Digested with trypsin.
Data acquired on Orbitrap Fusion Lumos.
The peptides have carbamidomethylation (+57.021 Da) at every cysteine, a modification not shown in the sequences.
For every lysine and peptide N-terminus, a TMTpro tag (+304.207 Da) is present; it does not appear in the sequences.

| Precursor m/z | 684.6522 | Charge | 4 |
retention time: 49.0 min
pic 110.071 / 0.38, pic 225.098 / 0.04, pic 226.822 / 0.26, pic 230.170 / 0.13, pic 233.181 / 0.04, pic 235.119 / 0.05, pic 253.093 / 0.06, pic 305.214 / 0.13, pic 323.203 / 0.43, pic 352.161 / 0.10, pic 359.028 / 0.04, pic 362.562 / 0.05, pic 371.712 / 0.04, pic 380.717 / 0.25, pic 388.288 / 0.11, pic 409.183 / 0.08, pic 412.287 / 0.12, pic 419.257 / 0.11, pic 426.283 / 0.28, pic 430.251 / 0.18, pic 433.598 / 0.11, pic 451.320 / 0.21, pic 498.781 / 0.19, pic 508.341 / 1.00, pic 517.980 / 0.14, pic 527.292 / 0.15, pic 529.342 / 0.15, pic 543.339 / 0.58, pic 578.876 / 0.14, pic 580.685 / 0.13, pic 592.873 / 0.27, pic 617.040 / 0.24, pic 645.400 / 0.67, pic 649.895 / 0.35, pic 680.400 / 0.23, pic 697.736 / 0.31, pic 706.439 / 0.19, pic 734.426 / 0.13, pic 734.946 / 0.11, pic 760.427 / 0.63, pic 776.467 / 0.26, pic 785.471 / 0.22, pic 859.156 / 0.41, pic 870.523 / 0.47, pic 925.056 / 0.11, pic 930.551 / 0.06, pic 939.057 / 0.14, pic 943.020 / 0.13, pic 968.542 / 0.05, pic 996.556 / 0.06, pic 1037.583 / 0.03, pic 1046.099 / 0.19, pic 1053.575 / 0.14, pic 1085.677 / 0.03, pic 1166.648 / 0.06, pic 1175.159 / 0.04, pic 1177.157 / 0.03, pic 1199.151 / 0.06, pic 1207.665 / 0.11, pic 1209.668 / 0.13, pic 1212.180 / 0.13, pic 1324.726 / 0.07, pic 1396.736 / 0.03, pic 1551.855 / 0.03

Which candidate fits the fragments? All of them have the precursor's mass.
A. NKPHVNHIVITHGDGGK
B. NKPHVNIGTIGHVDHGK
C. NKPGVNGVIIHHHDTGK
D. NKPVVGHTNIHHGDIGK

B, sequence NKPHVNIGTIGHVDHGK. The b and y ions that match come to 13 for A, 30 for B, 5 for C and 6 for D.

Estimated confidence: 99%
Fragment annotation: y1 at 451.320, y2 at 508.341, y3 at 645.400, y3^2+ at 323.203, y4 at 760.427, y4^2+ at 380.717, y5^2+ at 430.251, y6 at 996.556, y6^2+ at 498.781, y7 at 1053.575, y7^2+ at 527.292, y10 at 1324.726, y12 at 1551.855, y15^2+ at 943.020, b1 at 419.257, b2^2+ at 426.283, b4 at 1085.677, b4^2+ at 543.339, b4^3+ at 362.562, b5^2+ at 592.873, b6^2+ at 649.895, b6^3+ at 433.598, b7^2+ at 706.439, b8^2+ at 734.946, b9^2+ at 785.471, b11^2+ at 870.523, b11^3+ at 580.685, b12^2+ at 939.057, b14^2+ at 1046.099, b14^3+ at 697.736, y4-H2O^2+ at 371.712, b9-H2O^2+ at 776.467, b14-NH3^2+ at 1037.583, precursor-NH3^4+ at 680.400, int DH-CO at 225.098, int PH at 235.119, int DH at 253.093, int HVD at 352.161, int GHVD at 409.183, imm H at 110.071, cleaved tag at 305.214